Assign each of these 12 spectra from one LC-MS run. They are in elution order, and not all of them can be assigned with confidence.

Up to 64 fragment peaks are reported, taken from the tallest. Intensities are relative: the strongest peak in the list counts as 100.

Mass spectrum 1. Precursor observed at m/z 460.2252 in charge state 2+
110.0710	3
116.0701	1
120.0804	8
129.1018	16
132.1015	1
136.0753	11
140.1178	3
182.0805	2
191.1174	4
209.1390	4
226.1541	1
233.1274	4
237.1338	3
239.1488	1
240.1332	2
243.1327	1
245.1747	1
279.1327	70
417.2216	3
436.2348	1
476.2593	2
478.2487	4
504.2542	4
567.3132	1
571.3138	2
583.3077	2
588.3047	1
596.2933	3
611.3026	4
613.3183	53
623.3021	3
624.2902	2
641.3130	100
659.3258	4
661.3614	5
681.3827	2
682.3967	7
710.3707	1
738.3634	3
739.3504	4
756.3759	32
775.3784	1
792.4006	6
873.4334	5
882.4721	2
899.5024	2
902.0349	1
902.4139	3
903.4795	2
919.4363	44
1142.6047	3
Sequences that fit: unidentified

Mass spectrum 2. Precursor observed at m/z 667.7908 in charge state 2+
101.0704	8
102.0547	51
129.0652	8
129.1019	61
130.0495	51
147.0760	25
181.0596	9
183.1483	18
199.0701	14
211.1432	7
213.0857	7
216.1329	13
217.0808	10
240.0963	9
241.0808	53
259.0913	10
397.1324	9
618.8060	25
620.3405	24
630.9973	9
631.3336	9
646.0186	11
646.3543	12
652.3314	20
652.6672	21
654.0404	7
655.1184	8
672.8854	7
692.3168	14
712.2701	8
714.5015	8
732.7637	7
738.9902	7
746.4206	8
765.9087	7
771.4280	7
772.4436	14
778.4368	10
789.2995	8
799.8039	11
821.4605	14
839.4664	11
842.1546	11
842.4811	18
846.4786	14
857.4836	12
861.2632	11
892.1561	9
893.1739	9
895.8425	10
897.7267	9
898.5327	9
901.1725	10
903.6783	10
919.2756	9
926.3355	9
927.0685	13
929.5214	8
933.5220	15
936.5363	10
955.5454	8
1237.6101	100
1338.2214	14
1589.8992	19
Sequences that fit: none found

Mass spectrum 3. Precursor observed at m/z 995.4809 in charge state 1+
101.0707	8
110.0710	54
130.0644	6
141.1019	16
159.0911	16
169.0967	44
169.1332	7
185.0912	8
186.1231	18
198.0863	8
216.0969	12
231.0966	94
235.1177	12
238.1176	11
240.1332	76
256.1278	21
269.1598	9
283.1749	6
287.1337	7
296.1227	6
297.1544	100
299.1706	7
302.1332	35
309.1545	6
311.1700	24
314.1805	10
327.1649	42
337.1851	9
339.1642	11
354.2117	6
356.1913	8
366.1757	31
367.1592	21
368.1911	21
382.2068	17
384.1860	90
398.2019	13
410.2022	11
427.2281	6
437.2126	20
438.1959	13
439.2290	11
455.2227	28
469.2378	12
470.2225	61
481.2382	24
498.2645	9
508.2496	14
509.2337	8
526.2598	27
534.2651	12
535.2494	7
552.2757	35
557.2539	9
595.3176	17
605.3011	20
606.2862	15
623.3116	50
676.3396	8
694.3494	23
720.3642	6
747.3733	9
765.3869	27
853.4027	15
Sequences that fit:
1. AAPAQSPAAPD (very high)
Error: +1.7 ppm | Explained intensity: 67% | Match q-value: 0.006 | Order not fixed by the main ion series: P10-D11
Assigned peaks: y2+ +PD (231.0966), y3+ +A (302.1332), y5+ +PA (470.2225), y6+ +S (557.2539), y9+ +PAQ (853.4027), b3+ +AAP (240.1332), b4+ +A (311.1700), b5+ +Q (439.2290), b6+ +S (526.2598), b7+ +P (623.3116), b8+ +A (694.3494), b9+ +A (765.3869), b6-H2O+ (508.2496), b6-NH3+ (509.2337), b7-H2O+ (605.3011), b7-NH3+ (606.2862), b8-H2O+ (676.3396), b9-H2O+ (747.3733), a4+ (283.1749), a6+ (498.2645), a7+ (595.3176), int SPA-H2O (238.1176), int SPA (256.1278), int AQS (287.1337), int PAQ (297.1544), int SPAA (327.1649), int PAAP (337.1851), int APAQ (368.1911), int PAQS (384.1860), int PAQSP (481.2382), int PAQSPA (552.2757), imm. Q (101.0707)

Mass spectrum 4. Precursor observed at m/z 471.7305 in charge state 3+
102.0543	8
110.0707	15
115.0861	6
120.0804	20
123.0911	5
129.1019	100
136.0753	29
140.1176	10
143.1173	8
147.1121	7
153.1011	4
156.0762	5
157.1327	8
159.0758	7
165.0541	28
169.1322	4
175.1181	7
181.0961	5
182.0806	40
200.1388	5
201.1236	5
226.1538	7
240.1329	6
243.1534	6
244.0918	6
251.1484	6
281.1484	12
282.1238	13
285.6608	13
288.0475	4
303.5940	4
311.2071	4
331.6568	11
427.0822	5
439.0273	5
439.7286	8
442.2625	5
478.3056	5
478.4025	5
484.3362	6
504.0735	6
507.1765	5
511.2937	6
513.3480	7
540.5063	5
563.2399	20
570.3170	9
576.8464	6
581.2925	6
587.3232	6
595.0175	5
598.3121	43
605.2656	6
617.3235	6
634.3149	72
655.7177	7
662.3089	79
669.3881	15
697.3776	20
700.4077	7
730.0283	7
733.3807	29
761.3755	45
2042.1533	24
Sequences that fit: unassigned

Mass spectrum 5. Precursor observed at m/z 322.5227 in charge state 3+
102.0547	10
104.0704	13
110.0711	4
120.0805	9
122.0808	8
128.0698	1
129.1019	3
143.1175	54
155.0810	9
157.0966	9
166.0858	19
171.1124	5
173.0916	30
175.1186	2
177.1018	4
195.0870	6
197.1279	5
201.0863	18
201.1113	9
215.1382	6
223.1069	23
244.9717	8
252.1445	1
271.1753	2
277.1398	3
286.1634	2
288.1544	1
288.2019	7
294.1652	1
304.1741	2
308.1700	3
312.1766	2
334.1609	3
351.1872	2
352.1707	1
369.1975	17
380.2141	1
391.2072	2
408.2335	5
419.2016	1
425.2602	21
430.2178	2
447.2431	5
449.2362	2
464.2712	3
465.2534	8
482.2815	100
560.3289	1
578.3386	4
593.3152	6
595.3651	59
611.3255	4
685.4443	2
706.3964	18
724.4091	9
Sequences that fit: none found

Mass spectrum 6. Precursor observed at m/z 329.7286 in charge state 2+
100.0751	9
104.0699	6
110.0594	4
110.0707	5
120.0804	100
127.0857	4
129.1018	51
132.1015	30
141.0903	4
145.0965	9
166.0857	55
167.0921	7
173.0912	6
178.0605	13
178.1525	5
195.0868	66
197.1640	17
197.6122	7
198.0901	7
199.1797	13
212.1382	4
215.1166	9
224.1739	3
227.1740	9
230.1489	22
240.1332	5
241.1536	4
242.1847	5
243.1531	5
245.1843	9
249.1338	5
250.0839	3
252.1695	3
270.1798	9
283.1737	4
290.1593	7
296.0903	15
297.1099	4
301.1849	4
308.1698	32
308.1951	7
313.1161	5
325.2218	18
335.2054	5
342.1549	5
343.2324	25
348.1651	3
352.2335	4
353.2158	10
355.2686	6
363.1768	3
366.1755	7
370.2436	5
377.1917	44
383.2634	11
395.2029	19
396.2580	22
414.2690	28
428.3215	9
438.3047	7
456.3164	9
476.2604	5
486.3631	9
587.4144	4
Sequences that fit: no reliable match

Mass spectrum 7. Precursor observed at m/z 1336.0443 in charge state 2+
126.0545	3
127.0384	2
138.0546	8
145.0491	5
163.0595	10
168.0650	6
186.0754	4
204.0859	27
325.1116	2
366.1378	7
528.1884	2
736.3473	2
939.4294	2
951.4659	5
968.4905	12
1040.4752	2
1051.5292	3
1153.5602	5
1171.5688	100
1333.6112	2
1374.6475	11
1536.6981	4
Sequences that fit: unassigned

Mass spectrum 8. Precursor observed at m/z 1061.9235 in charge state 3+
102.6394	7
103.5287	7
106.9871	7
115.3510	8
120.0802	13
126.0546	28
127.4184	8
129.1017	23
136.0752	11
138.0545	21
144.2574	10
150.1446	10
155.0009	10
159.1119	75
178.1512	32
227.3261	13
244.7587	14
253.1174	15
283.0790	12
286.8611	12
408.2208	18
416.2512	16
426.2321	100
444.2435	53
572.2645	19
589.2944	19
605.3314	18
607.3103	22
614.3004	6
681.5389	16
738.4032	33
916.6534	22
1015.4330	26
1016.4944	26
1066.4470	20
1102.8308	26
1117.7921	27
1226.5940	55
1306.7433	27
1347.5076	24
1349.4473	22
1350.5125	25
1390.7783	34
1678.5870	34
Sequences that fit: no reliable match

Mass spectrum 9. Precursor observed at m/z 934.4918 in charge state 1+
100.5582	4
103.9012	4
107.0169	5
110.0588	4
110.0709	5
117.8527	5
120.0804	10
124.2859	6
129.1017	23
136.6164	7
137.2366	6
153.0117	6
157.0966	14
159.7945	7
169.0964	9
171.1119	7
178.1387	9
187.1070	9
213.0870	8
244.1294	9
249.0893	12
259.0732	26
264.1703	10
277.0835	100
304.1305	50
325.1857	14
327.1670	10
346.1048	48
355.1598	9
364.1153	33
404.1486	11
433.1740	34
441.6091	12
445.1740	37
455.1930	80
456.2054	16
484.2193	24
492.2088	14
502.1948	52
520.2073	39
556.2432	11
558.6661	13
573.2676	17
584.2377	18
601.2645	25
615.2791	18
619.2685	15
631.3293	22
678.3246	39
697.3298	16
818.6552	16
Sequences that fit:
1. GVM[+15.9949]ESVIAL (high)
Error: +0.4 ppm | Explained intensity: 36% | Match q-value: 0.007 | Order not fixed by the main ion series: G1-V2, I7-L9
Assigned peaks: b2+ +GV (157.0966), b3+ +M[+15.9949] (304.1305), b4+ +E (433.1740), b5+ +S (520.2073), b6+ +V (619.2685), b5-CH4SO+ (456.2054), b5-H2O+ (502.1948), b6-H2O+ (601.2645), a2+ (129.1017), a5+ (492.2088), int M[+15.9949]ES-H2O (346.1048), int M[+15.9949]ES (364.1153)

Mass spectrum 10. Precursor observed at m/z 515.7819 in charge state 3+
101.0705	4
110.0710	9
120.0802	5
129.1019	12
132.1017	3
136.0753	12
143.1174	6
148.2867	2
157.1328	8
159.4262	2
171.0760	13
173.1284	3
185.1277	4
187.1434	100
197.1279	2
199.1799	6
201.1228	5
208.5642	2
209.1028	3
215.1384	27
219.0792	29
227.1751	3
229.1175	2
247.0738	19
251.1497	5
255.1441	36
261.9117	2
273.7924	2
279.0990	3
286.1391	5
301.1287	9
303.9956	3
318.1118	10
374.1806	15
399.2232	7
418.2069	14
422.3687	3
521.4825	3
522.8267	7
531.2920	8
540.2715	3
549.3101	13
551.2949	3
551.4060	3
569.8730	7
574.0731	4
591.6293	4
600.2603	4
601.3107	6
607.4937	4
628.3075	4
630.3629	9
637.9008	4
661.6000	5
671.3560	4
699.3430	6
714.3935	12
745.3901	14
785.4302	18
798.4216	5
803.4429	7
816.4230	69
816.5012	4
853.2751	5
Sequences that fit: unassigned
Some peaks fit a peptide that may have been co-isolated: DMALNIHAF, 2+, precursor 516.25. Ions: b2+ (247.0738), b3+ (318.1118), y3+ (374.1806), y5+ (601.3107), y6+ (714.3935), y7+ (785.4302)

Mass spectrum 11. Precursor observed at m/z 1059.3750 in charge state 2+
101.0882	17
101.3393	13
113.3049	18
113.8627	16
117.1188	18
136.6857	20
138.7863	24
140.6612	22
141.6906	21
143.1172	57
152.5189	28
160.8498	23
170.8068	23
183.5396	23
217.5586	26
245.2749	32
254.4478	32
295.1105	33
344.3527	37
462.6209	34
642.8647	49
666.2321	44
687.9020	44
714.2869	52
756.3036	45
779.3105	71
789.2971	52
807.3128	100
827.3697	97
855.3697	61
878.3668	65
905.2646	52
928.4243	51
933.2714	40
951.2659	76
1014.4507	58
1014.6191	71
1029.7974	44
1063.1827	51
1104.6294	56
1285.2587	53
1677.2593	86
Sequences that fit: no confident match

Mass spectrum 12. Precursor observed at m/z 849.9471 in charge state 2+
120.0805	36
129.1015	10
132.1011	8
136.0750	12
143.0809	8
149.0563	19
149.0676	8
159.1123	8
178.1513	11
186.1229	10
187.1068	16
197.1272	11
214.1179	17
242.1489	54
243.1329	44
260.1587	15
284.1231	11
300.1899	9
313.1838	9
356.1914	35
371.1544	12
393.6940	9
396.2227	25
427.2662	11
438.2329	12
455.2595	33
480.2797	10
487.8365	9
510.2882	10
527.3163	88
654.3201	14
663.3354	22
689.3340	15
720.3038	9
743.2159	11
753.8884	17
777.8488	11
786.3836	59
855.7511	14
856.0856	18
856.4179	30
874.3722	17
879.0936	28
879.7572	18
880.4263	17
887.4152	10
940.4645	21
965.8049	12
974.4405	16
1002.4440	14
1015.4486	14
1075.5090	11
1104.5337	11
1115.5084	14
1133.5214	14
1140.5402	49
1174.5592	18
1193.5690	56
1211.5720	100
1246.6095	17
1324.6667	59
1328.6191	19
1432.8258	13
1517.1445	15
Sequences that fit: no reliable match

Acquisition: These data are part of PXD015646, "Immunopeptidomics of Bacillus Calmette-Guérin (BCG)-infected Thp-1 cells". The study looks for mycobacterial peptides presented by HLA molecules on THP-1 macrophages infected with BCG, to find new tuberculosis vaccine antigens. HLA class I (W6/32) peptides were eluted from infected cells under several conditions (live or heat-killed BCG, with or without IFN-gamma plus anti-IL10, harvested at 1 or 7 days). Each sample was split into two HPLC fraction pools. Experimental condition: organism: Homo sapiens infected with Mycobacterium bovis BCG; strain: THP-1; material: macrophage-like cells (PMA-differentiated); treatment: infection with BCG-GFP; extract: HLA class I-bound peptides (W6/32 immunoprecipitation); fraction: pooled odd HPLC fractions. The samples were not digested with a protease. These spectra were measured on Orbitrap Fusion Lumos.